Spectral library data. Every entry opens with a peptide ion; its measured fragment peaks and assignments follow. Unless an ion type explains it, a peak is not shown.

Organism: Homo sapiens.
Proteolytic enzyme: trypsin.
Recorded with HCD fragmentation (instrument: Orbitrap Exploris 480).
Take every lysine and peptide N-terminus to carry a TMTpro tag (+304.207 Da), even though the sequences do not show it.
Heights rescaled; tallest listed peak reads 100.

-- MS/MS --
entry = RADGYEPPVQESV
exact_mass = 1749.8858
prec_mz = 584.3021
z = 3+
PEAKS
547.284   100 b7^2
498.758   72 b6^2
645.345   48 b9^2
595.811   34 b8^2
205.119   19 y2
709.374   19 b10^2
996.508   17 b6
118.086   15 y1
434.236   10 b5^2
258.109   7 int QE
324.193   7 b3^2
422.240   6 int PPVQ
294.182   5 int PPV
968.511   5 a6
1289.684   4 b9
240.098   4 int QE-H2O
773.896   4 b11^2
305.215   4 tag ion
647.378   4 b3
1261.693   4 a9
187.108   3 y2-H2O
136.076   3 Imm-Y
538.281   3 b7-H2O^2
Assignment confidence: 99%

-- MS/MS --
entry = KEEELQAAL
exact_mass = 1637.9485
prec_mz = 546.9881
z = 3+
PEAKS
562.823   100 b4^2
619.365   49 b5^2
683.394   49 b6^2
433.781   23 b2^2
243.133   23 int EL
498.302   21 b3^2
718.912   13 b7^2
203.138   11 y2
369.260   9 b1^2
305.213   7 tag ion
143.081   5 int AA
754.428   5 b8^2
115.086   4 int AA-CO
Assignment confidence: 99%